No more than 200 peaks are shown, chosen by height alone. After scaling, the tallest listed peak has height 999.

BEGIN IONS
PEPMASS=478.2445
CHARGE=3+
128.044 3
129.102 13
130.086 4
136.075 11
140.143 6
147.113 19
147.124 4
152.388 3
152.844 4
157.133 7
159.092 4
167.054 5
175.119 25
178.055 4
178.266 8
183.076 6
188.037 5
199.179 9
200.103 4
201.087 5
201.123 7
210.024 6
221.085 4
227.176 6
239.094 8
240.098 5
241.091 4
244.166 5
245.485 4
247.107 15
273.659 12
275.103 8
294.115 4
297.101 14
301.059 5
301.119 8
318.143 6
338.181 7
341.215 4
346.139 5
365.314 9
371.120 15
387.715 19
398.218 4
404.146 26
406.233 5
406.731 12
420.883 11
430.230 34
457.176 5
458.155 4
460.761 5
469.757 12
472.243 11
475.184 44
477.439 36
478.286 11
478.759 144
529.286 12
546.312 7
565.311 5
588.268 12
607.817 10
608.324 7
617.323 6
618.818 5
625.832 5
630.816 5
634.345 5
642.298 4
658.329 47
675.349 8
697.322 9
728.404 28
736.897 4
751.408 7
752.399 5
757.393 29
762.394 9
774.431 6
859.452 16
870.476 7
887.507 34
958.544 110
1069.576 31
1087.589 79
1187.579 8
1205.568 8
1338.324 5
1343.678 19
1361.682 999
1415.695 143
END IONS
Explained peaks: y1 = 175.12, y4 = 546.31, y4++ = 273.66, y5 = 675.35, y5++ = 338.18, y6++ = 387.72, y7 = 887.51, y8 = 958.54, y9 = 1087.59, y10++ = 625.83, y11 = 1361.68, b2 = 183.08, b3 = 346.14, b4 = 475.18, y4-NH3 = 529.29, y5-NH3 = 658.33, y6-NH3 = 757.39, y7-NH3 = 870.48, y9-H2O = 1069.58, y11-H2O = 1343.68, b4-H2O = 457.18, b4-NH3 = 458.16, a3 = 318.14, precursor-H2O+++ = 472.24, EA internal = 201.09, Q(-nh3)Y-CO internal = 247.11, Q(-nh3)Y internal = 275.10, Q(-nh3)YE internal = 404.15, Imm-Y = 136.08
Matches:
#1 AQ(-nh3)YEALVETNRR [70%]

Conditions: The sample was obtained from Mus musculus. Recorded for this sample: strain: GC-1 spermatogonial cell line; material: cell lysate; extract: anti-Flag immunoprecipitation, in-gel digest. Digestion protease: trypsin. Acquired on Orbitrap Fusion Lumos. The peak lists were processed by MaxQuant, which moves fragments of known charge to their 1+ m/z.